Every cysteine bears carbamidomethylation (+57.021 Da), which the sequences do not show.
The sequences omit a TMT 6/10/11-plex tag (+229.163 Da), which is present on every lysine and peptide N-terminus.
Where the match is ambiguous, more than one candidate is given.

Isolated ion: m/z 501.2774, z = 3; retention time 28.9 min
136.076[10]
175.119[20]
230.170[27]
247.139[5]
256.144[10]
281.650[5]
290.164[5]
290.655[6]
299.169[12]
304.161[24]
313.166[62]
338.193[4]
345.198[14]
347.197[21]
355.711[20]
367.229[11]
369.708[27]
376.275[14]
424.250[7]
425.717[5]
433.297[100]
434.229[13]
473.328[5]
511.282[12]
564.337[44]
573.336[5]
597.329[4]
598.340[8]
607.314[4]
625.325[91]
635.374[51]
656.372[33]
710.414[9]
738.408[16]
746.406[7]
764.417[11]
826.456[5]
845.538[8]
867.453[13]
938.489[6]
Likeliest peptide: HGSNLEAMGK
Probability correct: 99%
Precursor mass error: -1.4 ppm
Bond coverage: 9 of 9
Measured neutral mass: 1500.810 Da
Order not shown by the fragments: none
Peak labels: 433.297 (y2); 625.325 (b4); 313.166 (b4^2); 635.374 (y4); 564.337 (y3); 230.170 (whole tag); 369.708 (b5^2); 304.161 (b4-H2O^2); 738.408 (b5); 376.275 (y1); 867.453 (b6); 434.229 (b6^2); 511.282 (b3); 764.417 (y5); 367.229 (b1); 256.144 (b3^2); 710.414 (a5); 746.406 (y5-H2O); 424.250 (b2); 938.489 (b7); 247.139 (b3-H2O^2); 425.717 (b6-NH3^2); 597.329 (a4); 607.314 (b4-H2O)

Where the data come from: Taxonomy: Mus musculus. Sample details: strain: C57BL/6N; sex: male and female mixed in TMT set. For digestion, trypsin was used. Spectra were acquired by HCD fragmentation; the instrument was Orbitrap Exploris 240.